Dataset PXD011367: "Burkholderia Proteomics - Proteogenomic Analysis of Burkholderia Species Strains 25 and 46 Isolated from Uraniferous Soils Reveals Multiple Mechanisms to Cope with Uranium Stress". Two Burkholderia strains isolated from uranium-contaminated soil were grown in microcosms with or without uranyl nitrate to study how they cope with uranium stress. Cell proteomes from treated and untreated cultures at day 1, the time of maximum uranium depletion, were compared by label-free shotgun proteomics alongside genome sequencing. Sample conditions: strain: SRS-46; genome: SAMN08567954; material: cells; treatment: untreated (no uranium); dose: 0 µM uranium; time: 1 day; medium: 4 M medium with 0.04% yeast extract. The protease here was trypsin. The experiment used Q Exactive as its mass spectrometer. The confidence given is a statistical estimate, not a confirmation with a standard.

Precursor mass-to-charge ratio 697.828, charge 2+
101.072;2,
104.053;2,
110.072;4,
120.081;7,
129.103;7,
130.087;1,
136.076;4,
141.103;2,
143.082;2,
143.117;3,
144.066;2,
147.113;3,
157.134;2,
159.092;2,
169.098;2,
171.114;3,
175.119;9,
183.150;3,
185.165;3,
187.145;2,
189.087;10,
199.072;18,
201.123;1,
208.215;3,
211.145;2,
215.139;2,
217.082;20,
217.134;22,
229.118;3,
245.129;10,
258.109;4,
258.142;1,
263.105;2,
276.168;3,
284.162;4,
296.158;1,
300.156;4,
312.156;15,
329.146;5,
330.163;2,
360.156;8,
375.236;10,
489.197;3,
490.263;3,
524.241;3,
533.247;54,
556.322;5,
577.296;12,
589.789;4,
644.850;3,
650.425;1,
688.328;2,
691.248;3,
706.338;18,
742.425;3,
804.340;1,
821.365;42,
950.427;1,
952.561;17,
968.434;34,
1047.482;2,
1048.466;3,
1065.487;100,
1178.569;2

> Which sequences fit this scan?
  DTLPFDESDVTR | confident, 99%

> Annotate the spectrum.
175.12 y1, 276.17 y2, 375.24 y3, 490.26 y4, 577.30 y5, 706.34 y6, 821.37 y7, 968.43 y8, 1065.49 y9, 533.25 y9++, 1178.57 y10, 589.79 y10++, 217.08 b2, 330.16 b3, 688.33 y6-H2O, 804.34 y7-NH3, 950.43 y8-H2O, 1047.48 y9-H2O, 1048.47 y9-NH3, 524.24 y9-H2O++, 199.07 b2-H2O, 312.16 b3-H2O, 189.09 a2, 183.15 internal LP-CO, 187.15 internal TL-CO, 201.12 internal VT, 211.15 internal LP, 215.14 internal TL, 217.13 internal PF-CO, 245.13 internal PF, 263.11 internal FD, 360.16 internal PFD, 489.20 internal PFDE, 120.08 F immonium

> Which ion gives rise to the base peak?
m/z 1065.487 is identified as y9, representing the last 9 residues (PFDESDVTR), charge 1+.

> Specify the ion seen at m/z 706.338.
m/z 706.338 represents y6, namely the last 6 residues (ESDVTR), charge 1+.

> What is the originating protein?
Exodeoxyribonuclease III (BW685_04190, A0A1R1JI06, Burkholderia ubonensis), residues 71 to 82.